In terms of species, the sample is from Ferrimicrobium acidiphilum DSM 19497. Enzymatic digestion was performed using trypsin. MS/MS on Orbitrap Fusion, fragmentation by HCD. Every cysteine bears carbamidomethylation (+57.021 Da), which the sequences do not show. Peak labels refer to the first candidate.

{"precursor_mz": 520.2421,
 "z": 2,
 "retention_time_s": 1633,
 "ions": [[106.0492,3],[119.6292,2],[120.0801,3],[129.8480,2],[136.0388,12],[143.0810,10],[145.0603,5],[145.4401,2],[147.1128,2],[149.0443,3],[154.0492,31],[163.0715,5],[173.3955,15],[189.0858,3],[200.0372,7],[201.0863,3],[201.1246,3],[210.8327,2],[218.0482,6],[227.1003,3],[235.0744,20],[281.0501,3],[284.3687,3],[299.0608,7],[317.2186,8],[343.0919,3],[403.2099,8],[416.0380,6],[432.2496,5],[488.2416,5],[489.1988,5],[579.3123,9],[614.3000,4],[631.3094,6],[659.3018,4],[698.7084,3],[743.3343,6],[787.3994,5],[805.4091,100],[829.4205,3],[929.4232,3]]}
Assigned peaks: 147.11 = y1 +K; 317.22 = y3 +GL; 432.25 = y4 +D; 579.31 = y5 +F; 805.41 = y7 +PE; 403.21 = y7++; 235.07 = b2 +SM(ox); 787.40 = y7-H2O; 488.24 = precursor-CH4SO++; 227.10 = internal PE; 489.20 = internal PEFD; 659.30 = internal PEFDGL; 120.08 = immonium F
ID: SM(ox)PEFDGLK (99%)
Modifications: oxidation on M2
Elemental formula: C45H70N10O16S
Monoisotopic mass: 1038.4692 Da
Precursor error: +0.4 ppm
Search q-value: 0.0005
Source protein: Leucine-specific-binding protein (livK, A0A0D8FQH3)
Position in protein: 59-67
Neutral mass: 1038.470 Da
Residues the ladder does not order: S1-M2, P3-E4, G7-L8